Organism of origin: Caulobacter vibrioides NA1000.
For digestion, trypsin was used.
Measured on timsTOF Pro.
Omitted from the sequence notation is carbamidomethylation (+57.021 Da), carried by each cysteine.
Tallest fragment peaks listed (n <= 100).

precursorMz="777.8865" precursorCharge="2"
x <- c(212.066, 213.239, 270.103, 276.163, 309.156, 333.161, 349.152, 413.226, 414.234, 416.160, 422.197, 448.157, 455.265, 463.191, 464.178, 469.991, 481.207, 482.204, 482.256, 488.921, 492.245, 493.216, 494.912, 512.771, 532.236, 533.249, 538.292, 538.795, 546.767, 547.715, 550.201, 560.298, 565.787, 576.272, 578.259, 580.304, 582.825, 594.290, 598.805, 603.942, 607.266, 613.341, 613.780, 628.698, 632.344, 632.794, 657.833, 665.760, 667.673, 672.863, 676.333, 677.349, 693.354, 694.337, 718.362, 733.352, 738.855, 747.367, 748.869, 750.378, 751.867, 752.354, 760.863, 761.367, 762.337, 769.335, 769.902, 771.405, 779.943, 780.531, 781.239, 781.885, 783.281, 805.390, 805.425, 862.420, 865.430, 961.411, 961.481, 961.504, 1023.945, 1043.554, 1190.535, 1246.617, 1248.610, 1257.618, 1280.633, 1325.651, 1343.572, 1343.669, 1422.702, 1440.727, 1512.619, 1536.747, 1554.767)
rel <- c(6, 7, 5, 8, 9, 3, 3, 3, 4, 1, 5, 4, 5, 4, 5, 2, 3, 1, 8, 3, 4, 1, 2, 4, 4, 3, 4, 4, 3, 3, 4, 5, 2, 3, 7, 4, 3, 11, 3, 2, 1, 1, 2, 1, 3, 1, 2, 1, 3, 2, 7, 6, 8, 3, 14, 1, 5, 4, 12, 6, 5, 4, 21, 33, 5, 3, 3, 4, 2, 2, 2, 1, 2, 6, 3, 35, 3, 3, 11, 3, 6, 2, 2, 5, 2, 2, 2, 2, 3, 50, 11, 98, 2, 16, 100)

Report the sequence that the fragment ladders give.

Precursor record: m/z 777.8865 | charge 2+ | neutral mass 1553.758 Da.

In the y series, reading runs from the C-terminus and begins at water plus a proton (19.018):
y2 276.163: +257.145 = perhaps E + K, or R + T (order unknown)
y3 413.226: +137.063 = H
y4 560.298: +147.072 = F
y6 718.362: +158.064 = perhaps A + S, or G + T (order unknown)
y7 805.390: +87.028 = S
y8 862.420: +57.030 = G
y9 961.481: +99.061 = V
y ion 1246.617: +285.136 = perhaps E + R, or V + W (order unknown)
y ion 1343.669: +97.052 = P
y ion 1440.727: +97.058 = P
Remaining mass between the last y ion and MH+: 114.04 = N

Series: b; read from: N-terminus; start: a proton (1.007):
b ion 309.156: +308.149 = a gap of unknown composition
b ion 481.207: +172.051 = perhaps D + G (order unknown)
b ion 594.290: +113.083 = L/I
b ion 693.354: +99.064 = V
b ion 750.378: +57.024 = G

The steps fix NPP(172.051 Da)LVGS(158.064 Da)FH(257.145 Da), where a mass stands for residues that they leave open. L is written for L/I.

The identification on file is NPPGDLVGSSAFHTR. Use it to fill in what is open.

Gap 172.051 -> GD (172.048)
Gap 158.064 -> SA (158.069)
Gap 257.145 -> TR (257.149)
The peptide's calculated mass is 1553.759 Da.

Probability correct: 0.99
Annotated peaks: 276.163 (y2), 413.226 (y3), 560.298 (y4), 718.362 (y6), 805.390 (y7), 862.420 (y8), 961.481 (y9), 1246.617 (y12), 1343.669 (y13), 1440.727 (y14), 309.156 (b3), 481.207 (b5), 594.290 (b6), 693.354 (b7), 750.378 (b8), 1325.651 (y13-H2O), 1422.702 (y14-H2O), 349.152 (b4-NH3), 463.191 (b5-H2O), 464.178 (b5-NH3), 576.272 (b6-H2O), 676.333 (b7-NH3), 733.352 (b8-NH3), 1554.767 (p)